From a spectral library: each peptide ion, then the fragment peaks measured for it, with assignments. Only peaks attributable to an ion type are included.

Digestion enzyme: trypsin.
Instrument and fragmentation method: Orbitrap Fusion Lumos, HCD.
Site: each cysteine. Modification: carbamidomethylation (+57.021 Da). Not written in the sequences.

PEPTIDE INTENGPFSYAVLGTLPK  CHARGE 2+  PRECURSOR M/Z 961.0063
120.081; 49.8% (imm F)
129.103; 87.9% (y1-H2O)
136.076; 100.0% (imm Y)
147.113; 37.3% (y1)
200.140; 35.1% (a2)
228.135; 65.9% (b2)
244.166; 98.2% (y2)
515.321; 37.3% (y5)
628.405; 31.4% (y6)
798.510; 27.6% (y8)
1048.605; 25.8% (y10)
1292.726; 35.8% (y12)
1349.750; 28.0% (y13)
Certainty: 0.99

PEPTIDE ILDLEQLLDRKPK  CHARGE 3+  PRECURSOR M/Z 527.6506
129.103; 6.4% (y1-H2O)
147.113; 4.3% (y1)
199.181; 50.5% (a2)
201.124; 6.3% (internal LD-CO)
226.156; 3.1% (y2-H2O)
227.176; 14.4% (b2)
229.119; 3.8% (internal LD)
244.167; 13.2% (y2)
342.204; 6.5% (b3)
499.314; 4.0% (y8^2)
563.835; 7.7% (y9^2)
620.378; 16.7% (y10^2)
660.395; 9.1% (b11-H2O^2)
668.886; 10.0% (y11-H2O^2)
669.384; 10.2% (y11-H2O^2 isotope)
677.891; 100.0% (y11^2)
725.428; 5.2% (y12-H2O^2)
734.434; 54.4% (y12^2)
756.476; 4.2% (y6)
807.465; 4.1% (b7-H2O)
869.559; 2.7% (y7)
Certainty: 0.99

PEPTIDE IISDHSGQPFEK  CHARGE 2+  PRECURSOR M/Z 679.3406
101.071; 7.1% (imm Q)
110.072; 12.9% (imm H)
129.103; 100.0% (y1-H2O)
130.087; 13.5% (y1-NH3)
147.113; 22.7% (y1)
199.181; 32.8% (a2)
227.176; 10.3% (b2)
258.146; 9.1% (y2-H2O)
276.157; 6.9% (y2)
520.279; 18.8% (y4)
566.259; 16.3% (y10^2)
705.358; 6.6% (y6)
792.390; 12.8% (y7)
838.407; 14.4% (b8)
929.448; 7.5% (y8)
1131.510; 13.4% (y10)
Certainty: 0.99

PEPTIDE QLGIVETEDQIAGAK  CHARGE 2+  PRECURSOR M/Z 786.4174
129.103; 59.3% (y1-H2O)
147.113; 33.9% (y1)
200.104; 19.8% (internal AGA)
214.156; 91.2% (a2)
224.140; 21.5% (b2-H2O)
225.124; 23.0% (b2-NH3)
242.151; 68.2% (b2)
275.173; 29.0% (y3)
299.173; 61.6% (b3)
346.210; 46.7% (y4)
394.247; 24.0% (b4-H2O)
395.231; 46.8% (b4-NH3)
412.257; 22.3% (b4)
587.354; 19.8% (y6)
702.381; 19.9% (y7)
777.415; 60.2% (precursor-H2O^2)
831.424; 25.0% (y8)
932.472; 62.3% (y9)
1043.506; 19.3% (y10-H2O)
1061.516; 86.2% (y10)
1160.584; 100.0% (y11)
1330.690; 41.0% (y13)
Certainty: 0.99